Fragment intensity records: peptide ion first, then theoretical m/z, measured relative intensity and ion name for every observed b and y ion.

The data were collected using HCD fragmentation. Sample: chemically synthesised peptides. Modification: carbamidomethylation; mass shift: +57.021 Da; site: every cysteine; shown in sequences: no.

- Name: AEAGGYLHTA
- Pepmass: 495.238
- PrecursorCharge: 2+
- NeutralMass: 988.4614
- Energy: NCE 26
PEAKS
moz:918.43, i:2, assignment:y9
moz:900.42, i:3, assignment:b9
moz:799.37, i:1, assignment:b8
moz:789.39, i:100, assignment:y8
moz:718.35, i:46, assignment:y7
moz:661.33, i:14, assignment:y6
moz:604.31, i:7, assignment:y5
moz:549.23, i:1, assignment:b6
moz:459.72, i:1, assignment:y9^2+
moz:441.25, i:12, assignment:y4
moz:400.19, i:1, assignment:b8^2+
moz:395.20, i:8, assignment:y8^2+
moz:359.68, i:3, assignment:y7^2+
moz:331.17, i:1, assignment:y6^2+
moz:329.15, i:2, assignment:b4
moz:328.16, i:19, assignment:y3
moz:302.66, i:1, assignment:y5^2+
moz:272.12, i:12, assignment:b3
moz:201.09, i:89, assignment:b2
moz:191.10, i:2, assignment:y2

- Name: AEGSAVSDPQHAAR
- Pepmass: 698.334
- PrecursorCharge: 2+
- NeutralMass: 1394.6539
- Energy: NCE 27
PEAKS
moz:1221.55, i:3, assignment:b13
moz:1195.58, i:12, assignment:y12
moz:1150.51, i:3, assignment:b12
moz:1138.56, i:3, assignment:y11
moz:1079.48, i:6, assignment:b11
moz:1051.53, i:15, assignment:y10
moz:980.49, i:46, assignment:y9
moz:881.42, i:100, assignment:y8
moz:794.39, i:24, assignment:y7
moz:717.30, i:20, assignment:b8
moz:679.36, i:100, assignment:y6
moz:662.82, i:6, assignment:y13^2+
moz:602.28, i:3, assignment:b7
moz:598.29, i:63, assignment:y12^2+
moz:582.31, i:2, assignment:y5
moz:569.78, i:12, assignment:y11^2+
moz:526.27, i:12, assignment:y10^2+
moz:515.25, i:19, assignment:b6
moz:490.75, i:9, assignment:y9^2+
moz:454.25, i:8, assignment:y4
moz:441.21, i:4, assignment:y8^2+
moz:416.18, i:19, assignment:b5
moz:345.14, i:12, assignment:b4
moz:317.19, i:9, assignment:y3
moz:258.11, i:10, assignment:b3
moz:246.16, i:7, assignment:y2
moz:201.09, i:14, assignment:b2
moz:175.12, i:6, assignment:y1

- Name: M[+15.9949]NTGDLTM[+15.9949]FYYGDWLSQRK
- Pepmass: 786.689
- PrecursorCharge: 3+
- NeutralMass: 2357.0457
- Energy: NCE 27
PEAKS
moz:1152.58, i:30, assignment:y9
moz:1048.99, i:86, assignment:y17^2+
moz:998.47, i:100, assignment:y16^2+
moz:989.52, i:28, assignment:y8
moz:969.96, i:18, assignment:y15^2+
moz:932.49, i:8, assignment:y7
moz:912.44, i:27, assignment:y14^2+
moz:855.90, i:44, assignment:y13^2+
moz:817.47, i:21, assignment:y6
moz:805.38, i:29, assignment:y12^2+
moz:731.86, i:14, assignment:y11^2+
moz:658.33, i:18, assignment:y10^2+
moz:631.39, i:15, assignment:y5
moz:576.79, i:14, assignment:y9^2+
moz:518.30, i:24, assignment:y4
moz:495.26, i:7, assignment:y8^2+
moz:466.75, i:7, assignment:y7^2+
moz:409.24, i:11, assignment:y6^2+
moz:363.13, i:22, assignment:b3
moz:262.09, i:88, assignment:b2
moz:147.11, i:21, assignment:y1

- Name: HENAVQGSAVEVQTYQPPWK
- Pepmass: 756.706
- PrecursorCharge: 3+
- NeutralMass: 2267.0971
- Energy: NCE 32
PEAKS
moz:1374.71, i:2, assignment:y11
moz:1349.64, i:2, assignment:b13
moz:1275.64, i:5, assignment:y10
moz:1221.59, i:8, assignment:b12
moz:1146.59, i:7, assignment:y9
moz:1122.52, i:25, assignment:b11
moz:1047.53, i:14, assignment:y8
moz:993.47, i:15, assignment:b10
moz:919.47, i:21, assignment:y7
moz:894.41, i:33, assignment:b9
moz:823.37, i:10, assignment:b8
moz:818.42, i:11, assignment:y6
moz:736.34, i:6, assignment:b7
moz:725.85, i:2, assignment:b14^2+
moz:679.32, i:13, assignment:b6
moz:655.36, i:5, assignment:y5
moz:638.32, i:6, assignment:y10^2+
moz:611.30, i:1, assignment:b12^2+
moz:561.76, i:3, assignment:b11^2+
moz:551.26, i:24, assignment:b5
moz:527.30, i:100, assignment:y4
moz:524.27, i:1, assignment:y8^2+
moz:497.24, i:6, assignment:b10^2+
moz:452.19, i:10, assignment:b4
moz:447.71, i:5, assignment:b9^2+
moz:430.24, i:11, assignment:y3
moz:412.19, i:6, assignment:b8^2+
moz:381.15, i:1, assignment:b3
moz:368.67, i:6, assignment:b7^2+
moz:340.16, i:7, assignment:b6^2+
moz:333.19, i:5, assignment:y2
moz:276.13, i:3, assignment:b5^2+
moz:267.11, i:5, assignment:b2
moz:147.11, i:4, assignment:y1

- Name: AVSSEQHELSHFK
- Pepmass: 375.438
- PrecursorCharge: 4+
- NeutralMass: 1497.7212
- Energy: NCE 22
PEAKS
moz:897.46, i:6, assignment:y7
moz:760.40, i:7, assignment:y6
moz:664.82, i:30, assignment:y11^2+
moz:631.36, i:9, assignment:y5
moz:621.30, i:100, assignment:y10^2+
moz:577.78, i:69, assignment:y9^2+
moz:518.27, i:10, assignment:y4
moz:513.26, i:10, assignment:y8^2+
moz:476.57, i:5, assignment:y12^3+
moz:449.23, i:14, assignment:y7^2+
moz:443.55, i:100, assignment:y11^3+
moz:414.54, i:23, assignment:y10^3+
moz:294.18, i:11, assignment:y2
moz:171.11, i:29, assignment:b2
moz:147.11, i:8, assignment:y1

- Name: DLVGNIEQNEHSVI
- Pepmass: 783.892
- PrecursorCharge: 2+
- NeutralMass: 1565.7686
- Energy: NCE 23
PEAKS
moz:1435.68, i:3, assignment:b13
moz:1338.66, i:12, assignment:y12
moz:1336.61, i:4, assignment:b12
moz:1249.58, i:4, assignment:b11
moz:1239.60, i:100, assignment:y11
moz:1182.57, i:22, assignment:y10
moz:1112.52, i:2, assignment:b10
moz:1068.53, i:26, assignment:y9
moz:983.48, i:2, assignment:b9
moz:955.45, i:84, assignment:y8
moz:869.44, i:5, assignment:b8
moz:826.41, i:20, assignment:y7
moz:741.38, i:7, assignment:b7
moz:726.38, i:4, assignment:y13^2+
moz:718.34, i:49, assignment:b13^2+
moz:698.35, i:18, assignment:y6
moz:669.84, i:67, assignment:y12^2+
moz:668.81, i:25, assignment:b12^2+
moz:625.29, i:3, assignment:b11^2+
moz:620.30, i:12, assignment:y11^2+
moz:612.34, i:39, assignment:b6
moz:591.79, i:2, assignment:y10^2+
moz:534.77, i:2, assignment:y9^2+
moz:499.25, i:15, assignment:b5
moz:455.26, i:8, assignment:y4
moz:385.21, i:11, assignment:b4
moz:328.19, i:40, assignment:b3
moz:318.20, i:2, assignment:y3
moz:231.17, i:3, assignment:y2
moz:229.12, i:72, assignment:b2
moz:132.10, i:3, assignment:y1

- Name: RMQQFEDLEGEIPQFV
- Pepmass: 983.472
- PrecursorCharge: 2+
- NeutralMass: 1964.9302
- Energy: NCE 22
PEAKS
moz:1476.68, i:70, assignment:b12
moz:1363.59, i:8, assignment:b11
moz:1177.53, i:3, assignment:b9
moz:924.93, i:21, assignment:b15^2+
moz:851.40, i:9, assignment:b14^2+
moz:738.84, i:2, assignment:b12^2+
moz:682.30, i:6, assignment:b11^2+
moz:603.35, i:7, assignment:y5
moz:490.27, i:100, assignment:y4
moz:265.15, i:2, assignment:y2

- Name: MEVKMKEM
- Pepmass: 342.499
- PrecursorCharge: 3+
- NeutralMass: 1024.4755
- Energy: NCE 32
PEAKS
moz:666.33, i:43, assignment:y5
moz:538.24, i:32, assignment:y4
moz:488.25, i:10, assignment:b4
moz:438.72, i:21, assignment:b7^2+
moz:407.20, i:61, assignment:y3
moz:383.20, i:12, assignment:y6^2+
moz:261.09, i:71, assignment:b2
moz:150.06, i:100, assignment:y1

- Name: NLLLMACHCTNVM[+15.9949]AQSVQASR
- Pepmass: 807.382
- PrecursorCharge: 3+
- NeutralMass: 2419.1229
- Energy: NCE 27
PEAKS
moz:1427.66, i:24, assignment:b12
moz:1328.59, i:17, assignment:b11
moz:1153.55, i:18, assignment:y20^2+
moz:1097.01, i:70, assignment:y19^2+
moz:1040.46, i:100, assignment:y18^2+
moz:993.48, i:49, assignment:y9
moz:983.92, i:94, assignment:y17^2+
moz:918.40, i:44, assignment:y16^2+
moz:882.88, i:30, assignment:y15^2+
moz:846.44, i:63, assignment:y8
moz:775.41, i:60, assignment:y7
moz:714.33, i:22, assignment:b12^2+
moz:647.35, i:61, assignment:y6
moz:560.32, i:19, assignment:y5
moz:461.25, i:18, assignment:y4
moz:454.30, i:19, assignment:b4
moz:341.22, i:74, assignment:b3
moz:228.13, i:43, assignment:b2
moz:175.12, i:24, assignment:y1

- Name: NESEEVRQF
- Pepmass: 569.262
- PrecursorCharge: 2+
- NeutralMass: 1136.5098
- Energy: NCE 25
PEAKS
moz:1023.47, i:2, assignment:y8
moz:972.44, i:3, assignment:b8
moz:894.43, i:100, assignment:y7
moz:844.38, i:8, assignment:b7
moz:807.40, i:26, assignment:y6
moz:688.28, i:3, assignment:b6
moz:678.36, i:21, assignment:y5
moz:589.21, i:5, assignment:b5
moz:549.31, i:16, assignment:y4
moz:512.24, i:2, assignment:y8^2+
moz:486.72, i:3, assignment:b8^2+
moz:460.17, i:2, assignment:b4
moz:450.25, i:24, assignment:y3
moz:447.72, i:2, assignment:y7^2+
moz:331.12, i:6, assignment:b3
moz:294.14, i:3, assignment:y2
moz:244.09, i:46, assignment:b2
moz:166.09, i:3, assignment:y1

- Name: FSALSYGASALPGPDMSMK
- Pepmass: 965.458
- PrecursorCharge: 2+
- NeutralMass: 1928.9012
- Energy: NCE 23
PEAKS
moz:1511.69, i:10, assignment:y15
moz:1424.65, i:9, assignment:y14
moz:1261.59, i:18, assignment:y13
moz:1204.57, i:4, assignment:y12
moz:1133.53, i:19, assignment:y11
moz:1068.54, i:21, assignment:b11
moz:1046.50, i:14, assignment:y10
moz:975.46, i:28, assignment:y9
moz:955.45, i:4, assignment:b10
moz:884.41, i:3, assignment:b9
moz:862.38, i:100, assignment:y8
moz:848.41, i:4, assignment:y17^2+
moz:669.32, i:3, assignment:b6
moz:506.26, i:3, assignment:b5
moz:419.23, i:5, assignment:b4
moz:365.19, i:3, assignment:y3
moz:306.14, i:3, assignment:b3
moz:147.11, i:2, assignment:y1

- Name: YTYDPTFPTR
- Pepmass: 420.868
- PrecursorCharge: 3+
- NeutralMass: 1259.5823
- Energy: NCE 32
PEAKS
moz:741.31, i:8, assignment:b6
moz:718.39, i:3, assignment:y6
moz:640.26, i:3, assignment:b5
moz:621.34, i:5, assignment:y5
moz:543.21, i:48, assignment:b4
moz:520.29, i:41, assignment:y4
moz:373.22, i:100, assignment:y3
moz:276.17, i:11, assignment:y2
moz:265.12, i:58, assignment:b2
moz:260.65, i:3, assignment:y4^2+
moz:175.12, i:43, assignment:y1

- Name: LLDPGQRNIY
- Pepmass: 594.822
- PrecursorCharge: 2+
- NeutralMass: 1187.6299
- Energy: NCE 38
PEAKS
moz:1075.55, i:1, assignment:y9
moz:962.47, i:7, assignment:y8
moz:894.48, i:2, assignment:b8
moz:847.44, i:100, assignment:y7
moz:750.39, i:15, assignment:y6
moz:693.37, i:3, assignment:y5
moz:565.31, i:3, assignment:y4
moz:424.22, i:9, assignment:y7^2+
moz:409.21, i:2, assignment:y3
moz:342.20, i:6, assignment:b3
moz:227.18, i:10, assignment:b2
moz:182.08, i:12, assignment:y1

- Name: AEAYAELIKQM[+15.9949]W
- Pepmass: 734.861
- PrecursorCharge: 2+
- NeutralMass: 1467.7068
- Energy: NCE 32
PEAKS
moz:1268.63, i:7, assignment:y10
moz:1197.60, i:8, assignment:y9
moz:1117.59, i:6, assignment:b10
moz:1034.53, i:29, assignment:y8
moz:963.50, i:21, assignment:y7
moz:861.44, i:6, assignment:b8
moz:834.45, i:20, assignment:y6
moz:748.35, i:11, assignment:b7
moz:721.37, i:32, assignment:y5
moz:635.27, i:9, assignment:b6
moz:608.29, i:63, assignment:y4
moz:506.22, i:6, assignment:b5
moz:480.19, i:15, assignment:y3
moz:435.19, i:15, assignment:b4
moz:352.13, i:20, assignment:y2
moz:272.12, i:79, assignment:b3
moz:205.10, i:57, assignment:y1
moz:201.09, i:100, assignment:b2